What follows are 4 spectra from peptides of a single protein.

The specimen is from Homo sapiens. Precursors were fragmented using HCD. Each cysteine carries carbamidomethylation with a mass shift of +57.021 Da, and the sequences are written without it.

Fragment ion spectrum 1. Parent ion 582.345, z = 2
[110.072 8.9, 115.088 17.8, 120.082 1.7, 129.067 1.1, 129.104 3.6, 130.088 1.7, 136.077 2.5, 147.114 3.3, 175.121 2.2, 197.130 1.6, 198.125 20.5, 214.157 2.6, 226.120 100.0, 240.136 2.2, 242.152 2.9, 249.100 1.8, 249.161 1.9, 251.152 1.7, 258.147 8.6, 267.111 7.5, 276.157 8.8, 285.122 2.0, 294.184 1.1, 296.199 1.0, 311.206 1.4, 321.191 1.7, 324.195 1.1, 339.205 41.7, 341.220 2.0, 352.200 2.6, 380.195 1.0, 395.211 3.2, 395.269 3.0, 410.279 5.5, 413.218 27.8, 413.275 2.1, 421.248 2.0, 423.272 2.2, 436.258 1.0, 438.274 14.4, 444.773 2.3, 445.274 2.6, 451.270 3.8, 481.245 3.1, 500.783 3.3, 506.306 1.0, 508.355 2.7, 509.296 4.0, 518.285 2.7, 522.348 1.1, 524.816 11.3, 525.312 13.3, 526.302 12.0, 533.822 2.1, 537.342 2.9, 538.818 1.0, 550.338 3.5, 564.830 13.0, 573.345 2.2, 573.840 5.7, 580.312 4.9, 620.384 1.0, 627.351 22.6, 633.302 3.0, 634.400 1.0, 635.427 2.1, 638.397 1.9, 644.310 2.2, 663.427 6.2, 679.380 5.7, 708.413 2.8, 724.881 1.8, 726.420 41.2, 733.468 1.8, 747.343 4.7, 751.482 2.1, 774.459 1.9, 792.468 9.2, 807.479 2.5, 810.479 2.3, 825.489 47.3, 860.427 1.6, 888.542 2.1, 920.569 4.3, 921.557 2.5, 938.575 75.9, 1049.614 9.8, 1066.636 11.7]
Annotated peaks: 226.120 b2; 938.575 y8; 825.489 y7; 339.205 b3; 726.420 y6; 413.218 y3; 627.351 y5; 198.125 a2; 438.274 b4; 525.312 y9-NH3++; 526.302 y4; 1066.636 y9; 524.816 y9-H2O++; 1049.614 y9-NH3; 110.072 H immonium; 276.157 y2; 258.147 y2-H2O; 267.111 int. HE; 573.840 p-NH3++; 410.279 a4; 920.569 y8-H2O; 509.296 b9++; 451.270 int. VTLH; 129.104 y1-H2O; 500.783 b9-NH3++; 147.114 y1; 395.211 y3-H2O; 481.245 int. TLHE; 242.152 int. QL; 537.342 b5; 708.413 y6-H2O; 214.157 int. QL-CO; 352.200 int. TLH; 807.479 y7-H2O; 444.773 b8++; 573.345 p-H2O++; 751.482 b7; 533.822 y9++; 888.542 b8; 421.248 b4-NH3; 341.220 int. QLV; 638.397 b6; 249.100 int. HE-H2O; 733.468 b7-H2O; 251.152 int. LH; 321.191 b3-H2O; 130.088 y1-NH3; 311.206 a3; 380.195 int. LHE; 436.258 b8-NH3++; 620.384 b6-H2O
Proposed sequence: PQLVVTLHEK (confidence 99%)

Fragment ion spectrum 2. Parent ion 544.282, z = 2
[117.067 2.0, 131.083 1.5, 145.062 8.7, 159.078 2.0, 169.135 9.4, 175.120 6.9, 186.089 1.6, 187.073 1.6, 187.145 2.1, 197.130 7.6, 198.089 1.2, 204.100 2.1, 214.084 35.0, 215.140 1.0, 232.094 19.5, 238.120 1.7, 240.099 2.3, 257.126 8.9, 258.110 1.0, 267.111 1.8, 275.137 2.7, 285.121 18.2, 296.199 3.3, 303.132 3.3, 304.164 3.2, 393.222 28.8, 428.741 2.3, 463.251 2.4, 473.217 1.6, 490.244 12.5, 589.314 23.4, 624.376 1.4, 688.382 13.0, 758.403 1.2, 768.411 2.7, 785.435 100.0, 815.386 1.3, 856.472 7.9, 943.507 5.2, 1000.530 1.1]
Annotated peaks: 785.435 y6; 214.084 b3-H2O; 393.222 y6++; 589.314 y4; 232.094 b3; 285.121 b4-H2O; 688.382 y5; 490.244 y3; 169.135 int. PV-CO; 145.062 b2; 856.472 y7; 197.130 int. PV; 175.120 y1; 943.507 y8; 303.132 b4; 296.199 int. PVV; 304.164 y2; 768.411 y6-NH3; 275.137 a4; 463.251 y8-H2O++; 428.741 y7++; 204.100 a3; 117.067 a2; 159.078 int. SA; 473.217 y3-NH3; 131.083 int. SA-CO; 1000.530 y9
Proposed sequence: SGSAPVVWER (confidence 99%)

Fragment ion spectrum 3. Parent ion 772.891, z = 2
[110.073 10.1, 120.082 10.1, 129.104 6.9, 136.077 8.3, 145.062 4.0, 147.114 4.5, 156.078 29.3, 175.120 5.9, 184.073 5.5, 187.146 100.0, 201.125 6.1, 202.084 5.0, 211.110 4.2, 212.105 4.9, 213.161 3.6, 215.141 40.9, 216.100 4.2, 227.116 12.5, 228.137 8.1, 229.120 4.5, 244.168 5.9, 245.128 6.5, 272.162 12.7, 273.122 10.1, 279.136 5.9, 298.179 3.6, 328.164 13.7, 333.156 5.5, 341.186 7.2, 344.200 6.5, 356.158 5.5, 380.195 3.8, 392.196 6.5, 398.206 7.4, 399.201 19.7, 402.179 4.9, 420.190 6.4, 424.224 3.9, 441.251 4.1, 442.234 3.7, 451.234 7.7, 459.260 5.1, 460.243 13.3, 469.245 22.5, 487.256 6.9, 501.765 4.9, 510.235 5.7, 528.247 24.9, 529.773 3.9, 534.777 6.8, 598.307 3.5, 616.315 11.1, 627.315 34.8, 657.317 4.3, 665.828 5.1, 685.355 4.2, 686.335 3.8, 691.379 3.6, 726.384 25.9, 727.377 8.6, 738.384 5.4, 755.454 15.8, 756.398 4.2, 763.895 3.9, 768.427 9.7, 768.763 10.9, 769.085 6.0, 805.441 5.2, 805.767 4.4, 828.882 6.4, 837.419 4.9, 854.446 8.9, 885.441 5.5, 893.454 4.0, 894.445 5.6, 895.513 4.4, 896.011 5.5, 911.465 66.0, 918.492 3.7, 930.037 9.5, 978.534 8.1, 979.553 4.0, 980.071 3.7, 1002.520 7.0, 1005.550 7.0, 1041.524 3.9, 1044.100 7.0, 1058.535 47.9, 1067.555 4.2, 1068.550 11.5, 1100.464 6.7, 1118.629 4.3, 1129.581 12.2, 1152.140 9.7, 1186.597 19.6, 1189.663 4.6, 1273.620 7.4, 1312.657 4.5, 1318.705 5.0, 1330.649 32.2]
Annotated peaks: 187.146 a2; 911.465 y9; 1058.535 y10; 215.141 b2; 627.315 y6; 1330.649 y14; 156.078 y1; 726.384 y7; 528.247 y5; 469.245 b6-H2O; 399.201 y4; 1186.597 y12; 328.164 y3; 272.162 b3; 227.116 y2; 1129.581 y11; 616.315 b7-H2O; 273.122 int. GSGA; 110.073 H immonium; 120.082 F immonium; 854.446 y8; 228.137 int. QV; 1273.620 y13; 398.206 b5-H2O; 341.186 b4-H2O; 487.256 b6; 201.125 int. VE-CO; 244.168 a3; 510.235 y5-H2O; 894.445 y9-NH3; 333.156 int. FGQ; 184.073 int. GSG-H2O; 459.260 a6; 665.828 y14++; 202.084 int. GSG; 837.419 y8-NH3; 229.120 int. VE; 657.317 y14-NH3++; 216.100 int. SGA; 211.110 int. VE-H2O; 893.454 y9-H2O; 145.062 int. GS; 529.773 y10++; 763.895 p-H2O++
Proposed sequence: TLGSGAFGQVVEATAH (confidence 99%)

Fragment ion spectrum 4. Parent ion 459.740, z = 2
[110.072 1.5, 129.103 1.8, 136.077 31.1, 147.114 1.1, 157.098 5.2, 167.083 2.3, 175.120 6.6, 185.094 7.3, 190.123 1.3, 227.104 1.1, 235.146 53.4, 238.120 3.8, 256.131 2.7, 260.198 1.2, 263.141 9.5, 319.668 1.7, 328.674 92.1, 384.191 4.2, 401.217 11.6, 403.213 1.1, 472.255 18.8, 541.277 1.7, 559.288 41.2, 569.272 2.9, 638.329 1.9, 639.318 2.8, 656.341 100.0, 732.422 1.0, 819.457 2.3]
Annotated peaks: 656.341 y6; 328.674 y6++; 235.146 a2; 559.288 y5; 136.077 Y immonium; 472.255 y4; 401.217 y3; 263.141 b2; 185.094 int. PS; 175.120 y1; 157.098 int. PS-CO; 384.191 y3-NH3; 238.120 int. PSA-H2O; 639.318 y6-NH3; 256.131 int. PSA; 167.083 int. PS-H2O; 638.329 y6-H2O; 541.277 y5-H2O; 319.668 y6-H2O++; 227.104 int. PE
Proposed sequence: YVPSAPER (confidence 99%)

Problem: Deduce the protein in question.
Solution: Platelet-derived growth factor receptor beta (PDGFRB, P09619).

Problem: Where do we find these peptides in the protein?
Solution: SGSAPVVWER (55-64), PQLVVTLHEK (154-163), TLGSGAFGQVVEATAH (605-620), YVPSAPER (778-785).

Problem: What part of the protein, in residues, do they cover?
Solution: The peptides cover 44 of the 1106 residues, i.e. 4%.